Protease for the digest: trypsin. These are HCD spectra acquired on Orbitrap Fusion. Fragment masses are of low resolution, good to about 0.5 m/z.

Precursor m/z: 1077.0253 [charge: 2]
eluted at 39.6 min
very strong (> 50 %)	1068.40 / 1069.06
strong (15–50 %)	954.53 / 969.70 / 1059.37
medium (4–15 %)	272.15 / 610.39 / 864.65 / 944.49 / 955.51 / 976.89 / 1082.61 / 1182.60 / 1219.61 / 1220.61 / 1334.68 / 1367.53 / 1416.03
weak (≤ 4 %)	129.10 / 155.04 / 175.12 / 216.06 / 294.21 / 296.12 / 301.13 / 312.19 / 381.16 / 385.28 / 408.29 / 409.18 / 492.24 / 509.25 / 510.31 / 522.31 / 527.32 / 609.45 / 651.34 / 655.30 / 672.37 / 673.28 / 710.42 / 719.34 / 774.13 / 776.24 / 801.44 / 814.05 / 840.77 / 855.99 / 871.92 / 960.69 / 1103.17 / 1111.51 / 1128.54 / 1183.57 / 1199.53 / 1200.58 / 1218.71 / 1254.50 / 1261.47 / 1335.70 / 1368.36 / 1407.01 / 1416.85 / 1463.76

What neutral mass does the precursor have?
(m/z − 1.00728) × 2 = 2152.036 Da.

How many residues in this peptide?
Peptide length = 19 residues.

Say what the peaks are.
175.12 = y1, 272.15 = y2, 385.28 = y3, 509.25 = b5-H2O, 510.31 = b5-NH3, 522.31 = y4, 609.45 = y5, 610.39 = y11(2+), 710.42 = y6, 814.05 = y14(2+), 864.65 = y15(2+), 954.53 = y8, 955.51 = y8 iso1, 969.70 = y17(2+), 1068.40 = precursor-H2O(2+), 1082.61 = y10, 1128.54 = b10, 1182.60 = b11-NH3, 1183.57 = b11-NH3 iso1, 1199.53 = b11, 1200.58 = b11 iso1, 1219.61 = y11, 1220.61 = y11 iso1, 1334.68 = y12, 1335.70 = y12 iso1

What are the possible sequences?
{"QSPLTYEDHGAPFTSHLPR": "99%"}

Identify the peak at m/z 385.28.
mz=385.28; ion=y3; description=the last 3 residues (LPR), charge 1+

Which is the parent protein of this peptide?
Nuclear receptor corepressor 2 (Ncor2, Q9WU42), residues 1508 to 1526.

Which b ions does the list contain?
b10 and b11.